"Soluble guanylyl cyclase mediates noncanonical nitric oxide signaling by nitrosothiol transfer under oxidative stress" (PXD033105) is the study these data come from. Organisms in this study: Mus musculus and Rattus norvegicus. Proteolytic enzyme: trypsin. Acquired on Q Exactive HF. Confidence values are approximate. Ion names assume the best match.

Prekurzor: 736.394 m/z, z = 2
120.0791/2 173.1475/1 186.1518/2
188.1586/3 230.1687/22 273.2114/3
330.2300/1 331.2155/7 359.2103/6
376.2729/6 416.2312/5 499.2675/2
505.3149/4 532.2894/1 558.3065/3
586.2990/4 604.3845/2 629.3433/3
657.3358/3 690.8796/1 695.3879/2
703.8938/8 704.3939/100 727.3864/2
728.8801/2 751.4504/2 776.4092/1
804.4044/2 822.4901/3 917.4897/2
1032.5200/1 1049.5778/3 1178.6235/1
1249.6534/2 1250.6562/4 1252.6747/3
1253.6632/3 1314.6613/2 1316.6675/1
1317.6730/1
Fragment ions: 376.2729 = y1; 505.3149 = y2; 604.3845 = y3; 751.4504 = y4; 822.4901 = y5; 359.2103 = b1; 416.2312 = b2; 1049.5778 = y8-CH4SO; 499.2675 = b3-CH4SO; 586.2990 = b4-CH4SO; 657.3358 = b5-CH4SO; 804.4044 = b6-CH4SO; 1032.5200 = b8-CH4SO; 331.2155 = a1; 704.3939 = parent-CH4SO^2+; 727.3864 = parent-H2O^2+; 120.0791 = immonium F; 230.1687 = intact tag
Peptide: [+229.1629]-EGM[+15.9949]SAFVEK[+229.1629]
Certainty: very high
Alternative assignments: -
Theoretical neutral mass: 1470.7794 Da
Protein match: Enoyl-CoA hydratase, mitochondrial (Echs1, P14604)
Species: Rattus norvegicus
Neutral mass: 1470.773 Da
Residues whose order the peaks leave open: M3-S4